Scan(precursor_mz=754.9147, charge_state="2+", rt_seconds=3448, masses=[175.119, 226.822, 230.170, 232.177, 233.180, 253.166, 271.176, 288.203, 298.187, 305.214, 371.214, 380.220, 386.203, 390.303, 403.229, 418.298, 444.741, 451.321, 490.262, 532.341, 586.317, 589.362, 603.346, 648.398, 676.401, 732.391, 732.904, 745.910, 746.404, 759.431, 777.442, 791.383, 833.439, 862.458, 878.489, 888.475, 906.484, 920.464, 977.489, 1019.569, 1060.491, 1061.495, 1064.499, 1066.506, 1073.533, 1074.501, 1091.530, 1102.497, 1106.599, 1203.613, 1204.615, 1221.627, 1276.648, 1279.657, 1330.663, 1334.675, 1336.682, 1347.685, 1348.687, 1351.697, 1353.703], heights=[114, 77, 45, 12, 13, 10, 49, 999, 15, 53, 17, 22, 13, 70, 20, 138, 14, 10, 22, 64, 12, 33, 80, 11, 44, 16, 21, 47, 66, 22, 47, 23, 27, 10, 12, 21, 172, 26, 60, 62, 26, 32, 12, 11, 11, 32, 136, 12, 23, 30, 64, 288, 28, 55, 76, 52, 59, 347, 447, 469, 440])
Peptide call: [TMTpro]-LNGSTEISDLR, possible, 50% or [TMTpro]-INGSTEISDLR, possible, 50%
Observed mass: 1507.815 Da
Annotation (first sequence): 175.119 is y(1), 288.203 is y(2), 403.229 is y(3), 490.262 is y(4), 603.346 is y(5), 732.391 is y(6), 833.439 is y(7), 920.464 is y(8), 977.489 is y(9), 1091.530 is y(10), 418.298 is b(1), 532.341 is b(2), 589.362 is b(3), 676.401 is b(4), 777.442 is b(5), 906.484 is b(6), 1019.569 is b(7), 1106.599 is b(8), 1221.627 is b(9), 271.176 is y(2)-NH3, 386.203 is y(3)-NH3, 586.317 is y(5)-NH3, 1074.501 is y(10)-NH3, 759.431 is b(5)-H2O, 888.475 is b(6)-H2O, 1203.613 is b(9)-H2O, 390.303 is a(1), 648.398 is a(4), 878.489 is a(6), 745.910 is p-H2O²⁺, 746.404 is p-NH3²⁺, 305.214 is cleaved tag

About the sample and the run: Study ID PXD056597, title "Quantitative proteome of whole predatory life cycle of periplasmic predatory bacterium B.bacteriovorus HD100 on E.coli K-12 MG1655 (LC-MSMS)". This one is from Bdellovibrio bacteriovorus HD100. Sample conditions: strain: HD100 and K-12 MG1655; material: cell pellet; genotype: wild type; medium: Ca/HEPES buffer. Proteins were cut into peptides with trypsin. Tandem mass spectra were obtained on Orbitrap Fusion Lumos.